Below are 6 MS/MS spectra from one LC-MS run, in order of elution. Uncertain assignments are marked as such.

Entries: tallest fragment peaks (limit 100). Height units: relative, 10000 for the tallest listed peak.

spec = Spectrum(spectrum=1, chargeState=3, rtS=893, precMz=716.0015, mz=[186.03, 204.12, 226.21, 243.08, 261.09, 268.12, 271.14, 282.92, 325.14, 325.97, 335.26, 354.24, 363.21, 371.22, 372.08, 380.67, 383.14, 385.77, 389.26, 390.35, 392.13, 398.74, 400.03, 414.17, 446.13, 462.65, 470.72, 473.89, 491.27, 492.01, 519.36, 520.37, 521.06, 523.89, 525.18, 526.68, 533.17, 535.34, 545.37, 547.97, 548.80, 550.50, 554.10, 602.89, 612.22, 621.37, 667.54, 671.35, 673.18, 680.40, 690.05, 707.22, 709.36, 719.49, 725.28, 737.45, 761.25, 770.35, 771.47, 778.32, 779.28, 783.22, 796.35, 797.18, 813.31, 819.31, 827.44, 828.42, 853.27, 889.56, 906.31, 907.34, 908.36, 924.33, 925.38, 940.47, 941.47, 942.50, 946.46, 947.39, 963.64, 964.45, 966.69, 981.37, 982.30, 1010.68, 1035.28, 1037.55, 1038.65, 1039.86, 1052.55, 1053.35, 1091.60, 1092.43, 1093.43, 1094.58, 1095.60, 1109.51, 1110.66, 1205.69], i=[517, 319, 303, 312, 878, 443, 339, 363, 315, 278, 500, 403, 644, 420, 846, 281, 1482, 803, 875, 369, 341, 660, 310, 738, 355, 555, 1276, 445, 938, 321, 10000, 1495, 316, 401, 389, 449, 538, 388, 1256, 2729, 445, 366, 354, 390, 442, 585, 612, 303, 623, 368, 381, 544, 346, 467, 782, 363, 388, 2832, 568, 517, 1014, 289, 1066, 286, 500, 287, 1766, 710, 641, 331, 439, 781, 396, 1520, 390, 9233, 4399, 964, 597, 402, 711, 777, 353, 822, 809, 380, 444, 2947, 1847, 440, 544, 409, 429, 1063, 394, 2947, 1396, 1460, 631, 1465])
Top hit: no confident match

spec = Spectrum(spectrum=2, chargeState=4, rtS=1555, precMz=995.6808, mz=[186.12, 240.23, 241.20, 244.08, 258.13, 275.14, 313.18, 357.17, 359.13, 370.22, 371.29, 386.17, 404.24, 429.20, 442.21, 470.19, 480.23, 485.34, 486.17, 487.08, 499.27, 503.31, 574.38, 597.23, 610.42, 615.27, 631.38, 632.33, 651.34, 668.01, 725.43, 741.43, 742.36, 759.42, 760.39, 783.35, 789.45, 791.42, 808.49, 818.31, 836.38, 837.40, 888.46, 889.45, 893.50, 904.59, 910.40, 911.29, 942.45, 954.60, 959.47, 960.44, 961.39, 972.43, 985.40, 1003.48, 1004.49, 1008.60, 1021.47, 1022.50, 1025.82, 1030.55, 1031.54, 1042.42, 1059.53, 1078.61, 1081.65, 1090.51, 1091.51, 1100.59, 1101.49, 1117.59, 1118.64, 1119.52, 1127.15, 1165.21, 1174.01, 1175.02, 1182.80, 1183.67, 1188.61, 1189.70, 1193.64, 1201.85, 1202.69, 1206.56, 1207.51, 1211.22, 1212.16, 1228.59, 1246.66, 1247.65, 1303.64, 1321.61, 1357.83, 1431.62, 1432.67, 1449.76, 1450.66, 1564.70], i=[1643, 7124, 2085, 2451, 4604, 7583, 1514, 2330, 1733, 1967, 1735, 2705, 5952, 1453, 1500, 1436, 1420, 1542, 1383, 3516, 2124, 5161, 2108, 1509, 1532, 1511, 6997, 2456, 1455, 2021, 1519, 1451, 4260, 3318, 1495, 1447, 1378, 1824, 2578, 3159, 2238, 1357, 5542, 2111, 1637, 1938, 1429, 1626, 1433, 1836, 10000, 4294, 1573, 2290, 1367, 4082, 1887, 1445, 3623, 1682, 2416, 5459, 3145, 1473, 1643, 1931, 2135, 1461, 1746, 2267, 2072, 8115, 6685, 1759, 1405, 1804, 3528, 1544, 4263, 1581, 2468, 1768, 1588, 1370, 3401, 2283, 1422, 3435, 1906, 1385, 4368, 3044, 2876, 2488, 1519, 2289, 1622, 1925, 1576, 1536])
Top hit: ETPWHGQGQGQDQDQDQDQGQGPSQESAAEQGAVEKQ selected as M+1 (95%)
Annotated peaks:
m/z 959.47: y9
m/z 1117.59: y11
m/z 275.14: y2
m/z 631.38: y6
m/z 404.24: y3
m/z 888.46: y8
m/z 1030.55: y10
m/z 503.31: y4
m/z 1246.66: y12
m/z 960.44: y9 13C
m/z 1182.80: b21++
m/z 742.36: y7-NH3
m/z 1003.48: b9-H2O
m/z 1021.47: b9
m/z 1211.22: b22++
m/z 759.42: y7
m/z 1031.54: y10 13C
m/z 1247.65: y12 13C
m/z 808.49: y16++ or a7
m/z 1321.61: b12
m/z 632.33: y6 13C
m/z 1431.62: b26++ or b13-H2O
m/z 1206.56: b11
m/z 1100.59: y11-NH3
m/z 836.38: b7
m/z 889.45: y8 13C
m/z 574.38: y5
m/z 904.59: b16++
m/z 1449.76: b13
m/z 893.50: b8
m/z 1450.66: b13 13C
m/z 485.34: y4-H2O
m/z 1564.70: b14
m/z 725.43: b13++
m/z 760.39: y7 13C
m/z 651.34: b5
m/z 741.43: y7-H2O
m/z 942.45: y9-NH3
m/z 1207.51: b11 13C
m/z 480.23: y9++
m/z 1228.59: y12-H2O
m/z 837.40: b7 13C

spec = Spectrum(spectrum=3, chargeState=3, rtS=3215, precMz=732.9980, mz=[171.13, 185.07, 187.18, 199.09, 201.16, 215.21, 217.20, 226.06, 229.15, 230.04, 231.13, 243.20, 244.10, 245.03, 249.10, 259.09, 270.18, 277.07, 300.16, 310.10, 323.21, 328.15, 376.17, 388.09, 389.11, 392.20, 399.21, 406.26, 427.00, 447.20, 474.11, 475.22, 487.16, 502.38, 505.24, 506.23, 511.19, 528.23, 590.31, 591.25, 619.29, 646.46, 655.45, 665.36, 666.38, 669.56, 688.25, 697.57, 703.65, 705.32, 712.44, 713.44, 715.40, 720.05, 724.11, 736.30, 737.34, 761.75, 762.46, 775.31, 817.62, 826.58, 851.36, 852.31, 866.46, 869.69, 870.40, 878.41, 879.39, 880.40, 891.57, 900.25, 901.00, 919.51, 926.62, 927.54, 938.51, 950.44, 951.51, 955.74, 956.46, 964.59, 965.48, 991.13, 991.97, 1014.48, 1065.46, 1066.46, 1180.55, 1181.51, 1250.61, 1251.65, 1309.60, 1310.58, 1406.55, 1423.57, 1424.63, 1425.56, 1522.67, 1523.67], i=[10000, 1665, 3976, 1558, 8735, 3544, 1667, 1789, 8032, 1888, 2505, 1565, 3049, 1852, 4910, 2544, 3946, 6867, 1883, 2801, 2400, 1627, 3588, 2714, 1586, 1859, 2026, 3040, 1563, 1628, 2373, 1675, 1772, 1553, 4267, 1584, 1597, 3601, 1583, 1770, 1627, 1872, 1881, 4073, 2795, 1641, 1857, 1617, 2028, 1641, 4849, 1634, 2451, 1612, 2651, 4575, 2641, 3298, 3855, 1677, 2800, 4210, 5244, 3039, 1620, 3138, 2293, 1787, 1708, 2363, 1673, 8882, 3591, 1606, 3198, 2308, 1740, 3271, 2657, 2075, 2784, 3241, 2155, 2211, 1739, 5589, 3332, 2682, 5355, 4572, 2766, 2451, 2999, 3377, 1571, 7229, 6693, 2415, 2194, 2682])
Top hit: AVVEFEVNEDDVDAHW[Dioxidation]YK (90%)
Annotated peaks:
m/z 171.13: b2
m/z 900.25: y14++
m/z 1423.57: y11
m/z 1424.63: y11 13C
m/z 1180.55: y9
m/z 851.36: y6
m/z 712.44: y11++
m/z 736.30: y5
m/z 1181.51: y9 13C
m/z 826.58: y13++
m/z 665.36: y4
m/z 270.18: b3
m/z 528.23: y3
m/z 1065.46: y8
m/z 761.75: y12++
m/z 950.44: y7
m/z 964.59: y15++
m/z 852.31: y6 13C
m/z 1309.60: y10
m/z 310.10: y2
m/z 1066.46: y8 13C
m/z 737.34: y5 13C
m/z 870.40: b8-H2O
m/z 1522.67: y12
m/z 399.21: b4
m/z 655.45: y10++
m/z 646.46: y10-H2O++
m/z 511.19: y3-NH3
m/z 1406.55: y11-NH3

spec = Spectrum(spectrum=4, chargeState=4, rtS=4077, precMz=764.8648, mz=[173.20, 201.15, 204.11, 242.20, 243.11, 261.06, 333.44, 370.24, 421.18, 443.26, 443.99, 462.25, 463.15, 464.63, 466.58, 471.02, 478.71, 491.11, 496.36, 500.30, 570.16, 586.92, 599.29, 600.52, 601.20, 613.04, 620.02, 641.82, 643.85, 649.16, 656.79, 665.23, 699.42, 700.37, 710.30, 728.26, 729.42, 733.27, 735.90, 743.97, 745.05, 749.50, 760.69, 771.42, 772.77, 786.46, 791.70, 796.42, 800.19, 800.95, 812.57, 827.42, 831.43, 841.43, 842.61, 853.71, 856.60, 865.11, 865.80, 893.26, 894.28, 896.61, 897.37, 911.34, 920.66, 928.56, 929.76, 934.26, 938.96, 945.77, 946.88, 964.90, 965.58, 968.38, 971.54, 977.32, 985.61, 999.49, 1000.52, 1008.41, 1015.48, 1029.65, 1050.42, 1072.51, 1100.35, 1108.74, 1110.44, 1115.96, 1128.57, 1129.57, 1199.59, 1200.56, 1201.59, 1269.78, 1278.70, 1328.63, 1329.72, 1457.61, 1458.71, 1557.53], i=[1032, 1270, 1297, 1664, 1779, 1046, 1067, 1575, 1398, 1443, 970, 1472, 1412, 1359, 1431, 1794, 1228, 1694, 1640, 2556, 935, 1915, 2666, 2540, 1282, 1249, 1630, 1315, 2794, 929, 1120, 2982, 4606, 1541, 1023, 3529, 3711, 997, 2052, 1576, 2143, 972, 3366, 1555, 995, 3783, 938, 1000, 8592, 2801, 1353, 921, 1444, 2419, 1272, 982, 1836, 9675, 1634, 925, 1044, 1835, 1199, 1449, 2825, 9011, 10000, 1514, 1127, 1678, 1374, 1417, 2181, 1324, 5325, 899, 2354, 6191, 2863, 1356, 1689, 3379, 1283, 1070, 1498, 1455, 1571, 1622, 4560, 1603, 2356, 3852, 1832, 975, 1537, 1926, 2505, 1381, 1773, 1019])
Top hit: KQVEQ[+0.9840]EKCELQAALEEAEASLEHEEGK (35%); alternatively KQ[+0.9840]VEQEKCELQAALEEAEASLEHEEGK (20%); alternatively KQVEQEKCELQ[+0.9840]AALEEAEASLEHEEGK (15%); alternatively KQVEQEKCEIQ[+0.9840]AALEEAEASLEHEEGK (15%)
Annotated peaks (top candidate):
m/z 929.76: b16++
m/z 865.11: b15++
m/z 928.56: y8
m/z 800.19: b14++
m/z 999.49: y9
m/z 1128.57: y10
m/z 729.42: y13++
m/z 728.26: y6
m/z 1029.65: b18++
m/z 760.69: p-H2O++++
m/z 1000.52: y9 13C
m/z 599.29: y5
m/z 500.30: y9++
m/z 841.43: y7
m/z 1199.59: y11
m/z 1328.63: y12
m/z 1129.57: y10 13C
m/z 743.97: b13++
m/z 462.25: y4
m/z 1108.74: b20++
m/z 1457.61: y13
m/z 204.11: y2
m/z 842.61: y7 13C
m/z 710.30: y6-H2O

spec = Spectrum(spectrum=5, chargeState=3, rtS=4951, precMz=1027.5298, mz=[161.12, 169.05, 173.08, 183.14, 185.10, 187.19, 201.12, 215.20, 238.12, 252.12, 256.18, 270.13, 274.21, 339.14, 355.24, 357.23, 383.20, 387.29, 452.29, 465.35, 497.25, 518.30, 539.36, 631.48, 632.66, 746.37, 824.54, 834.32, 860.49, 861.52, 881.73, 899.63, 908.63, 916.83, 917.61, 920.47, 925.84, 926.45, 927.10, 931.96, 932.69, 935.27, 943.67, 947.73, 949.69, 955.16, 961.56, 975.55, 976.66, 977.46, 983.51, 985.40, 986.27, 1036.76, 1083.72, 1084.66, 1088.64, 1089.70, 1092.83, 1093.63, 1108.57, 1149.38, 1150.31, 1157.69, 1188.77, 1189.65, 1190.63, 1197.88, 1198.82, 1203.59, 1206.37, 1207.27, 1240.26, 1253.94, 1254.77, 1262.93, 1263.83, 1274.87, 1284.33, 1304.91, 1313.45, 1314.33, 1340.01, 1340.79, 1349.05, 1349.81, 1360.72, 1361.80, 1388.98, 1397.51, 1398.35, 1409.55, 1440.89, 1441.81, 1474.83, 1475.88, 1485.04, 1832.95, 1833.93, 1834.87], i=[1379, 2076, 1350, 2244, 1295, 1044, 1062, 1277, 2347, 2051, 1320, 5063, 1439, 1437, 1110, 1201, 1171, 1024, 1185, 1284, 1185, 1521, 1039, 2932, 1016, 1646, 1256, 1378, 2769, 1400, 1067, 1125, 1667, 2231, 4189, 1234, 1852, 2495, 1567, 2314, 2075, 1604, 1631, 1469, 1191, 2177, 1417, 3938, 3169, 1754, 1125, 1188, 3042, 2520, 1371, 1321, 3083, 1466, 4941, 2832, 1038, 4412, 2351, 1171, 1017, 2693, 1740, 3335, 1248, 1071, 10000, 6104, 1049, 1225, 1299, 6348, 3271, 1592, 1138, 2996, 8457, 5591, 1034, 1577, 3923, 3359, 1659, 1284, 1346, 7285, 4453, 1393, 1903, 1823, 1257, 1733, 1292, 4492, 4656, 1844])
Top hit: AGPGVVRKNPGVGNGDDEAAELM[Oxidation]QQVNVLK selected as M+2 (45%)
Annotated peaks:
m/z 975.55: y8
m/z 1349.05: y25++
m/z 1088.64: y9
m/z 1189.65: b13
m/z 931.96: b20++
m/z 1190.63: b13 13C
m/z 1475.88: b16 or y28++
m/z 1360.72: b15 or b27++
m/z 1089.70: y9 13C
m/z 1157.69: y22++
m/z 383.20: b8++

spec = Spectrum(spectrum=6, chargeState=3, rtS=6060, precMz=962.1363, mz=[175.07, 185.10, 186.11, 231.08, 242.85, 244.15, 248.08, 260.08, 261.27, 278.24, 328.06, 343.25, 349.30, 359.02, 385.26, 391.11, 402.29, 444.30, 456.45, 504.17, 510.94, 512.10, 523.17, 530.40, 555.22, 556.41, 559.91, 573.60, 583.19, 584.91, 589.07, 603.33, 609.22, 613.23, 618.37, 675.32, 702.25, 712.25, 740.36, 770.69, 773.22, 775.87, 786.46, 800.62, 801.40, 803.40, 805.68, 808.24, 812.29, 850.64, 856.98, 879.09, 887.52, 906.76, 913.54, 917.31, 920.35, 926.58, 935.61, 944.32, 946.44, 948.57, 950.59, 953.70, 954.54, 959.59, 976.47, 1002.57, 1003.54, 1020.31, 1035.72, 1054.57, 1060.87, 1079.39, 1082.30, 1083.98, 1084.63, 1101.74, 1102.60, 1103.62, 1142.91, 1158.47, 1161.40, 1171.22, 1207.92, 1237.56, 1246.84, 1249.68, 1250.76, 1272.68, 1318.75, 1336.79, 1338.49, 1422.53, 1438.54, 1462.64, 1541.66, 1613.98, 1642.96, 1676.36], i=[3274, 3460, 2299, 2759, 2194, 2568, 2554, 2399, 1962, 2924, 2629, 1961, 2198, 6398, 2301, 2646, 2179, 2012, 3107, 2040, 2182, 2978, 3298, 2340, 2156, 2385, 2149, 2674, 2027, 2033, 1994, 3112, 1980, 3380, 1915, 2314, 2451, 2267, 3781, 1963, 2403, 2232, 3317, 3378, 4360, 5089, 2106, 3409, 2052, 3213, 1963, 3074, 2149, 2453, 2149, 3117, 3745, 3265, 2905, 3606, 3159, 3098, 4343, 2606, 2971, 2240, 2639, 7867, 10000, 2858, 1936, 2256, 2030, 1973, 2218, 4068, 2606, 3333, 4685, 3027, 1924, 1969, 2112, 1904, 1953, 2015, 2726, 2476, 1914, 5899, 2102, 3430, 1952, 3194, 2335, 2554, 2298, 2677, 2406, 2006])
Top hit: DDQILDEDDNVYISFVDSVATLQ[Deamidated]IR (50%); alternatively DDQILDEDDNVYISFVDSVATLQIR selected as M+1 (35%)
A deamidated peptide is hard to tell from a heavier isotope of the unmodified one.
Annotated peaks (top candidate):
m/z 1003.54: y9
m/z 359.02: b3
m/z 1102.60: y10
m/z 801.40: y7
m/z 944.32: b8
m/z 1336.79: y12
m/z 175.07: y1
m/z 1103.62: y10 13C
m/z 231.08: b2
m/z 1249.68: y11
m/z 702.25: y6
m/z 530.40: y4
m/z 913.54: y16++
m/z 1318.75: y23-H2O++ or y12-H2O
m/z 812.29: b7-NH3
m/z 1250.76: y11 13C

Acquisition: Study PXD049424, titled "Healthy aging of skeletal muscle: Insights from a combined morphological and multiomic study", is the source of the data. Species sampled: Homo sapiens. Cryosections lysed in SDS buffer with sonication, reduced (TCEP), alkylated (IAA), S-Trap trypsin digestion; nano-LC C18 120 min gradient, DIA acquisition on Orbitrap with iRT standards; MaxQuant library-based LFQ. Experimental condition: material: skeletal muscle biopsy; clinical group: healthy (no neuromuscular disorder); extract: whole tissue protein lysate, tryptic digest. Cleavage enzyme: trypsin. Instrument and fragmentation method: Orbitrap Fusion Lumos, HCD. Fragment tolerance: 0.5 m/z.